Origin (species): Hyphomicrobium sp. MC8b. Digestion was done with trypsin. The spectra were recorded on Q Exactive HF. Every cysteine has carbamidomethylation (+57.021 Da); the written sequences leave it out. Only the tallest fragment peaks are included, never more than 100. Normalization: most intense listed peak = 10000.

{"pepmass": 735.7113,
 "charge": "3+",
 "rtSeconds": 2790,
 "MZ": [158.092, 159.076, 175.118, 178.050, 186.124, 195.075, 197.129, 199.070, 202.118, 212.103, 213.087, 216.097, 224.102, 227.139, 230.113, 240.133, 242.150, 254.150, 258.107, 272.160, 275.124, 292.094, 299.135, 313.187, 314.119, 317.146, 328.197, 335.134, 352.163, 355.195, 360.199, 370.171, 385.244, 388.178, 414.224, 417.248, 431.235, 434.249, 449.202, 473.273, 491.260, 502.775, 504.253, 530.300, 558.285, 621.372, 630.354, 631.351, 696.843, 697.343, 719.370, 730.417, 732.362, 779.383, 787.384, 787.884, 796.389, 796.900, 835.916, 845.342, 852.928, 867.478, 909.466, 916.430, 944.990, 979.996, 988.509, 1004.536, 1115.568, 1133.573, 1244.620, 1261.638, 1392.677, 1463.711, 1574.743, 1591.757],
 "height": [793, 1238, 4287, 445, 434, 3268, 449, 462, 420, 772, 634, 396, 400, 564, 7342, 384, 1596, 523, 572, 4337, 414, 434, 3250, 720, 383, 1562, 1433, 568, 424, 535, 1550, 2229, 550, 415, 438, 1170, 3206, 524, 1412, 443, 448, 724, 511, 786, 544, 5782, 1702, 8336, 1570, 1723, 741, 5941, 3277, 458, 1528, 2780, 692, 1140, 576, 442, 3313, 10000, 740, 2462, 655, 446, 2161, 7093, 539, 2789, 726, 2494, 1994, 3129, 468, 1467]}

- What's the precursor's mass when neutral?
  It comes to 2204.112 Da, via (m/z − 1.00728) × 3.

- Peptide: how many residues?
  The peptide has 20 residues.

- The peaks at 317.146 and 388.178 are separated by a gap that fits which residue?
  A gap of 71.032 fits alanine (A), residue mass 71.037.

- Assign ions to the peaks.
  y(1) 175.118
y(3) 360.199
y(4) 431.235
y(5) 530.300
y(6) 631.351
y(7) 730.417
y(8) 867.478
y(9) 1004.536
y(9)^2+ 502.775
y(10) 1133.573
y(11) 1261.638
y(12) 1392.677
y(12)^2+ 696.843
y(13) 1463.711
y(13)^2+ 732.362
y(14) 1591.757
y(14)^2+ 796.389
y(15)^2+ 852.928
y(16)^2+ 909.466
y(17)^2+ 944.990
y(18)^2+ 988.509
b(2) 230.113
b(3) 317.146
b(4) 388.178
b(14)^2+ 787.884
y(1)-17 158.092
y(10)-18 1115.568
y(10)-18^2+ 558.285
y(11)-17 1244.620
y(14)-18^2+ 787.384
y(18)-17^2+ 979.996
b(2)-18 212.103
b(2)-17 213.087
b(3)-18 299.135
b(4)-18 370.171
b(14)-17^2+ 779.383
a(2) 202.118
int(SA) 159.076
int(QS) 216.097
int(LQ) 242.150
int(SAL-18) 254.150
int(QE) 258.107
int(SAL) 272.160
int(HH) 275.124
int(LQA) 313.187
int(SALL) 385.244
y(12)^2+ isotope 697.343

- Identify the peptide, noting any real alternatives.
  TQSALLQAMQEHHVTVAGQR
Estimated confidence: 0.99

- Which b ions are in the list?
  b2, b3, b4 and b14.

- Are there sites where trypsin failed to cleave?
  Zero.